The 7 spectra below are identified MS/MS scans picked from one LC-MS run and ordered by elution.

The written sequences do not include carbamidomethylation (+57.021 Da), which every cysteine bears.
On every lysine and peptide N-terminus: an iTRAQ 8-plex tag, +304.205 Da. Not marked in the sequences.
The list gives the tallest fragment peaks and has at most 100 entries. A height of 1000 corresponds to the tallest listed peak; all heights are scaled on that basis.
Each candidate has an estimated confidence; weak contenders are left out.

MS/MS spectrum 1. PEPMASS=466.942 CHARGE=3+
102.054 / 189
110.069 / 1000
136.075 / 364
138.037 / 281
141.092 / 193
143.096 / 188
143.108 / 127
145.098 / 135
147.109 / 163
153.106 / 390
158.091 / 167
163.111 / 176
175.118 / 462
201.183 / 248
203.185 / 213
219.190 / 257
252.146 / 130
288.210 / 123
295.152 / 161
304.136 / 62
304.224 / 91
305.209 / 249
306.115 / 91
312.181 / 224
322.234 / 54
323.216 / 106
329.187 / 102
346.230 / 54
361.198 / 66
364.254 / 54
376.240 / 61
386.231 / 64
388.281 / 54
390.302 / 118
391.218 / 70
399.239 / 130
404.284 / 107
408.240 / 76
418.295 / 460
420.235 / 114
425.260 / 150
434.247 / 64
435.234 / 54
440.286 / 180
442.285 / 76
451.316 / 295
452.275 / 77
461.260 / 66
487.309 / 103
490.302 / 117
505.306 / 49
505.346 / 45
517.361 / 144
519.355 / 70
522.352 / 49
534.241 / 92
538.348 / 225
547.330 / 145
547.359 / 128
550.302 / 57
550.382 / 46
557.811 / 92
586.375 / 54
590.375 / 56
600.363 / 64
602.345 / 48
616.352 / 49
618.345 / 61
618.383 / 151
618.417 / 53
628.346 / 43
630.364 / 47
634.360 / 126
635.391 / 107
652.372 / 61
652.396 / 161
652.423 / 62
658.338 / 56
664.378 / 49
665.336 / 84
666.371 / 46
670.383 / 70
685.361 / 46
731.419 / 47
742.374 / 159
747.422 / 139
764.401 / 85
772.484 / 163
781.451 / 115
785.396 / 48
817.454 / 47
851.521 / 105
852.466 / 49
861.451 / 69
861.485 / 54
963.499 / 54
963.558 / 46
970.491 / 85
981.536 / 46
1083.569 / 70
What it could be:
1. IEAENLLHR	99%
Calculated mass: 1397.7934 Da; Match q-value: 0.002
Labelled peaks:
  102.054 imm(E)
  110.069 imm(H)
  158.091 y1-NH3
  175.118 y1
  295.152 y2-NH3
  305.209 tag ion
  312.181 y2
  390.302 a1
  391.218 y6++
  408.240 y3-NH3
  418.295 b1
  425.260 y3
  461.260 precursor-NH3+++
  538.348 y4
  547.330 b2
  590.375 a3
  600.363 b3-H2O
  618.383 b3
  652.396 y5
  747.422 b4
  764.401 y6-NH3
  852.466 y7
  861.451 b5
  963.499 y8-H2O

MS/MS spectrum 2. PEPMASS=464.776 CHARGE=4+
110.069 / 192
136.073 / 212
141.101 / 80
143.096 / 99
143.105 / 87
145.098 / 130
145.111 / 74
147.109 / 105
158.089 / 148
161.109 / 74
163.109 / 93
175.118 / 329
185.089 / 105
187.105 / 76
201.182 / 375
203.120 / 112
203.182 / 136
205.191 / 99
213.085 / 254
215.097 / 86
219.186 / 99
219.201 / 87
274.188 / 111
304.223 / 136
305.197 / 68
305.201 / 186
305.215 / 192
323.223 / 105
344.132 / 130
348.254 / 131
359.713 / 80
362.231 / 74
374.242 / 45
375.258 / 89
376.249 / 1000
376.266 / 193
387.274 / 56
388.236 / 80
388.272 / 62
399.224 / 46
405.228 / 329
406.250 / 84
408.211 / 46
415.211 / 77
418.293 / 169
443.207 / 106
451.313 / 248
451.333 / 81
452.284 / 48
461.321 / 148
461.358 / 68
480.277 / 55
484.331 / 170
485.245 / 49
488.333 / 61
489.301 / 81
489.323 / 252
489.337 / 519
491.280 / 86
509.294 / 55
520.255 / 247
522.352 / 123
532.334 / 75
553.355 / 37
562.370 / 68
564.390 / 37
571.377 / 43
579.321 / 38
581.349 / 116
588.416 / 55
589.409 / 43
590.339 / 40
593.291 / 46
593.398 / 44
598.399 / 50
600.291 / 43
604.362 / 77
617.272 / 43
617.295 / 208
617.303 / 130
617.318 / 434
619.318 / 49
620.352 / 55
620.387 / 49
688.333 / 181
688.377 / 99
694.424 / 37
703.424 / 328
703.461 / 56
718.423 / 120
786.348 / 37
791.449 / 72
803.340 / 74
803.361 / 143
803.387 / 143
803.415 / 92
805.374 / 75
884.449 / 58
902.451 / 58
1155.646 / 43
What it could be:
1. LYHLQTPQSPIVR	90%
Calculated mass: 1855.0623 Da; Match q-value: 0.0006
Labelled peaks:
  110.069 imm(H)
  136.073 imm(Y)
  175.118 y1
  274.188 y2
  305.215 tag ion
  359.713 b3++
  387.274 y3
  418.293 b1
  480.277 b5++
  484.331 y4
  553.355 a2
  581.349 b2
  718.423 b3

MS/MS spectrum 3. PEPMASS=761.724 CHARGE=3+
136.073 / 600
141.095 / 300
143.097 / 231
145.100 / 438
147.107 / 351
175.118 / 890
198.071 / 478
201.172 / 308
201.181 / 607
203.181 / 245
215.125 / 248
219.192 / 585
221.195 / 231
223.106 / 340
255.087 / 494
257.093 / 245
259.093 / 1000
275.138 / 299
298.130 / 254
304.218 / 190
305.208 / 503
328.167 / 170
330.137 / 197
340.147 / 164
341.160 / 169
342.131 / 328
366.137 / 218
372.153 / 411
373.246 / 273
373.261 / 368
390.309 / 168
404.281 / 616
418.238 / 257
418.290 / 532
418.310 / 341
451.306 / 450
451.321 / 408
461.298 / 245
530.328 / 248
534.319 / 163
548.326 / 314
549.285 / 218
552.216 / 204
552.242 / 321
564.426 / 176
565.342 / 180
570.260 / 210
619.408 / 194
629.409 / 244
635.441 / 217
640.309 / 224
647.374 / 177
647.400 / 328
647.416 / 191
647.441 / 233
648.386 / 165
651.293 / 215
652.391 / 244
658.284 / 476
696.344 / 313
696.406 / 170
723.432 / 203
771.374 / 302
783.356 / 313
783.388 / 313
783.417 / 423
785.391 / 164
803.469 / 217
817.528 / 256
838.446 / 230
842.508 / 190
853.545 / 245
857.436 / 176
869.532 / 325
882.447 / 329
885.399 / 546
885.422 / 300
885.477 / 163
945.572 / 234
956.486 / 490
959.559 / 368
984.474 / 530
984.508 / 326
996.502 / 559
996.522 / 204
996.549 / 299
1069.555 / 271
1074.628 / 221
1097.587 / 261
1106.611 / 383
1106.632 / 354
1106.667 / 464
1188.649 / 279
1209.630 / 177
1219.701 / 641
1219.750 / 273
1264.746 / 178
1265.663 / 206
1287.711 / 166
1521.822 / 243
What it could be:
1. VGSVLGQENVNVSFMSVGR	99%
Calculated mass: 2282.1996 Da; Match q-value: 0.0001
Labelled peaks:
  175.118 y1
  404.281 b1
  418.238 y4
  461.298 b2
  530.328 b3-H2O
  548.326 b3
  549.285 y5
  619.408 a4
  647.400 b4
  696.344 y6
  783.388 y7
  882.447 y8
  945.572 b7
  996.502 y9
  1074.628 b8
  1188.649 b9
  1287.711 b10

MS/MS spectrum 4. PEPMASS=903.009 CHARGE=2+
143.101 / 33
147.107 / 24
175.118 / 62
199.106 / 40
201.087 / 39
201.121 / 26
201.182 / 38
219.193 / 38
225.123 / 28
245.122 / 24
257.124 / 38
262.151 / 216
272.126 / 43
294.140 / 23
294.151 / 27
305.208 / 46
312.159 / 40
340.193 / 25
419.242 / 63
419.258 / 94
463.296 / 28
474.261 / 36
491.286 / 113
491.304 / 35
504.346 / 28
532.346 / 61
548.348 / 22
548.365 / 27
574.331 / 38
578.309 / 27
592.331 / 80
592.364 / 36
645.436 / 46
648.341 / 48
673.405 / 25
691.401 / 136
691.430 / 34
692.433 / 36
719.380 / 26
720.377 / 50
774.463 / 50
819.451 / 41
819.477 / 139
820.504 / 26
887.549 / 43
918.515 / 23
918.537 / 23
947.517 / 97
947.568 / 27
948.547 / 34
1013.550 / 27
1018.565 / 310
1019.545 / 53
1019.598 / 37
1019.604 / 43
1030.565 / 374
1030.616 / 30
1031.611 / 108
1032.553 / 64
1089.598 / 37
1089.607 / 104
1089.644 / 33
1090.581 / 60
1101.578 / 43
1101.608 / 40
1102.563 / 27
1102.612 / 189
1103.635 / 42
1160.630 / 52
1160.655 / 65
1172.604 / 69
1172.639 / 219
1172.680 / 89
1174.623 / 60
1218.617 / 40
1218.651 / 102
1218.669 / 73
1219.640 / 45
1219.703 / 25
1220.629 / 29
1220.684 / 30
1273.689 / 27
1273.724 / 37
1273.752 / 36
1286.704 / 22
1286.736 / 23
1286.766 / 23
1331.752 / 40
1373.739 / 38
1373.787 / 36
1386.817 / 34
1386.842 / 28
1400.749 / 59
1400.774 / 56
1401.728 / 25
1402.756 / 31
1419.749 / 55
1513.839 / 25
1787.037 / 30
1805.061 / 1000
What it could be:
1. NLLSGEIPELLFR	90%
Calculated mass: 1804.0401 Da; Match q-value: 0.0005
Labelled peaks:
  175.118 y1
  419.258 b1
  504.346 a2
  532.346 b2
  548.348 y4
  645.436 b3
  774.463 y6
  887.549 y7
  918.515 b6
  1031.611 b7
  1160.630 y10
  1273.724 y11
  1386.817 y12
  1805.061 precursor
Likely also present: WTVQQAAELSIAAPTIAASLDSR, 3+, precursor 901.81. Ions: y2 262.151, b4 819.477, b6 1018.565, y10 1030.565, b7 1089.607, y12 1172.639, b8 1218.651

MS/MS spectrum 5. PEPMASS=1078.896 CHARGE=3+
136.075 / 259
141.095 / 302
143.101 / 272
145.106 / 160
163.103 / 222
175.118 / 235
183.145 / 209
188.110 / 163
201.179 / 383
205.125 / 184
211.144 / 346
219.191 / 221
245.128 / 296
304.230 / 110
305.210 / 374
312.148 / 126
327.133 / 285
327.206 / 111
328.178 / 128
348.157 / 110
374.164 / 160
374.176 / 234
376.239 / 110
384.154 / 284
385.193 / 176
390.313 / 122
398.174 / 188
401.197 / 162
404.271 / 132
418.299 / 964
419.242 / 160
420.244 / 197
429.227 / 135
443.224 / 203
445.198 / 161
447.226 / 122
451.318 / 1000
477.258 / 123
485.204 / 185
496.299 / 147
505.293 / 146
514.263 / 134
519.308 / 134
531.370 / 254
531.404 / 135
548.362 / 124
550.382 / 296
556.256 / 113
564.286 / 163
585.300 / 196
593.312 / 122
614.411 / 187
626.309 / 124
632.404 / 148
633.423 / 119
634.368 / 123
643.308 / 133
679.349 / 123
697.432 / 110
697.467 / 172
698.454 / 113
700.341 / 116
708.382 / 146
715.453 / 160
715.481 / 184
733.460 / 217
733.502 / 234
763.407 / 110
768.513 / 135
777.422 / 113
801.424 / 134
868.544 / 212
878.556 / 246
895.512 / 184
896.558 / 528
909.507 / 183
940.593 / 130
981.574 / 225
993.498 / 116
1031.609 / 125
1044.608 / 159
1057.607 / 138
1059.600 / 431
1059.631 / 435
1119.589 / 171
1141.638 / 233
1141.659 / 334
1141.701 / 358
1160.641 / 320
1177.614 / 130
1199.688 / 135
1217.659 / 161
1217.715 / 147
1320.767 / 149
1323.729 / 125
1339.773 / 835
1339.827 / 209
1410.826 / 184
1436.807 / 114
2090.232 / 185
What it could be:
1. ILTTYYTGPNDAPLAPTPFEAFVK	90%
Calculated mass: 3233.7474 Da; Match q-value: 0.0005
Labelled peaks:
  136.075 imm(Y)
  305.210 tag ion
  327.133 int(PND)
  348.157 int(FEA)
  376.239 y4-NH3++
  384.154 int(GPND)
  418.299 b1
  447.226 int(EAFV)
  451.318 y1
  485.204 int(YYTG)
  531.370 b2
  550.382 y2
  614.411 b3-H2O
  643.308 int(PTPFEA)
  697.467 y3
  715.453 b4-H2O
  1031.609 a6
  1044.608 y6
  1059.600 b6
  1141.659 y7
  1160.641 b7
  1217.659 b8
  1339.773 y9

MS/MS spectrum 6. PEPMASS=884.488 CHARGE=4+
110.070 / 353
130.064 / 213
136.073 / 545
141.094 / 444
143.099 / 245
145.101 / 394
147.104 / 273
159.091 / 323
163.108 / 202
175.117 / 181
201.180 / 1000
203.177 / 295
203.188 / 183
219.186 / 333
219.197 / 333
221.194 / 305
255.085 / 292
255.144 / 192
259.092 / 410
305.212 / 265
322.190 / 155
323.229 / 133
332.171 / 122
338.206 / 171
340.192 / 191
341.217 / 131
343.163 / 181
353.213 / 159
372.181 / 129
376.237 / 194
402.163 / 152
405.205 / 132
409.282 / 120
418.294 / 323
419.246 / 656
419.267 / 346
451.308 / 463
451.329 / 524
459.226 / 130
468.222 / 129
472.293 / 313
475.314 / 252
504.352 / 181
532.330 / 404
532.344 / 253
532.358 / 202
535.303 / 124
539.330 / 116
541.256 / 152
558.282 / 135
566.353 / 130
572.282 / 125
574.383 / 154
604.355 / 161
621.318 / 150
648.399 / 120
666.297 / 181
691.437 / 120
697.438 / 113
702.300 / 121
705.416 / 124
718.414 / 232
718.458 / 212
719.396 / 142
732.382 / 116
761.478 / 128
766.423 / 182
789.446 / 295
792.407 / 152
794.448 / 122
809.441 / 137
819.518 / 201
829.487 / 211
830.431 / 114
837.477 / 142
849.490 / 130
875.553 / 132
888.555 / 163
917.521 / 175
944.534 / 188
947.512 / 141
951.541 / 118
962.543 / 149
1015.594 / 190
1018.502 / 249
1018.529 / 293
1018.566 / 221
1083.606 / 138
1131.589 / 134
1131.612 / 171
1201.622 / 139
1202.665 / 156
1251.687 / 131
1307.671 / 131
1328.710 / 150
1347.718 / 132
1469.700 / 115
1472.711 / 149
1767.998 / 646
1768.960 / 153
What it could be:
1. NIWANDLAGSLSTLHALEGIVGKDK	90%
Calculated mass: 3533.9974 Da; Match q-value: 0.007; Protein's organism: Arachis hypogaea
Labelled peaks:
  110.070 imm(H)
  159.091 imm(W)
  305.212 tag ion
  451.329 y1
  504.352 a2
  532.344 b2
  566.353 y2
  718.414 b3
  718.458 y8-H2O++
  789.446 b4
  819.518 y10++
  1018.529 b6
  1131.612 b7
  1202.665 b8
  1328.710 b10-H2O

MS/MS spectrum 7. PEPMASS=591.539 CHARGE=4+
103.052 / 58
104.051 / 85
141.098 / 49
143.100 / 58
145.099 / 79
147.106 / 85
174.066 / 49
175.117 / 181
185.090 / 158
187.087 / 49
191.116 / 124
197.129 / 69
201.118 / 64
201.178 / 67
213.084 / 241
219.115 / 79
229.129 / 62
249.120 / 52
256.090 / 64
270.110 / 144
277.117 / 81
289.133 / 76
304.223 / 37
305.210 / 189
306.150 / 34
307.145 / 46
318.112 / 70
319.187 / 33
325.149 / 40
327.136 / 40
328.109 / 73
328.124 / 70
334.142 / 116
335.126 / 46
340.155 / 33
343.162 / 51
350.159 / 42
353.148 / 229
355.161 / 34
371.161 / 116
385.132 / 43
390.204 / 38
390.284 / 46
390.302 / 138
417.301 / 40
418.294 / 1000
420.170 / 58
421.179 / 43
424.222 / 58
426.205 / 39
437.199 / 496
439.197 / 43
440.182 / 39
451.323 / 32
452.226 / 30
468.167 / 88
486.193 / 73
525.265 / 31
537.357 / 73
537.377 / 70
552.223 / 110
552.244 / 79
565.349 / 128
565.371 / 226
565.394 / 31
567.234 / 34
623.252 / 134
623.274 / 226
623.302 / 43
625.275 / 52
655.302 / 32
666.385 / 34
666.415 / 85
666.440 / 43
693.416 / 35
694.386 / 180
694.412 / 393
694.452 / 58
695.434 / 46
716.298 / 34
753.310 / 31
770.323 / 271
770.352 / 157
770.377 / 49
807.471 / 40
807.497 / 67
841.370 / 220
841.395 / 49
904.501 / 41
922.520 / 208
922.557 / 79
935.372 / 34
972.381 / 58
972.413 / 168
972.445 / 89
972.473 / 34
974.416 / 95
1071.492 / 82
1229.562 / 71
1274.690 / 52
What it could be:
1. LFEIDPDGTVMAFADMMR	99%
Calculated mass: 2362.1314 Da; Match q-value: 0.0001
Labelled peaks:
  104.051 imm(M)
  175.117 y1
  219.115 int(AF)
  270.110 int(PDG)
  277.117 int(FE)
  289.133 y2-NH3
  318.112 int(ADM)
  334.142 int(FAD)
  390.204 int(FEI)
  390.302 a1
  418.294 b1
  420.170 y3-NH3
  437.199 y3
  537.377 a2
  552.223 y4
  565.371 b2
  623.274 y5
  666.415 a3
  694.412 b3
  753.310 y6-NH3
  770.323 y6
  807.497 b4
  841.370 y7
  904.501 b5-H2O
  922.520 b5
  972.413 y8
  1071.492 y9
  1229.562 y11

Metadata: Biological source: Arachis hypogaea. Proteins were subjected to digestion with trypsin. Data acquired on TripleTOF 5600.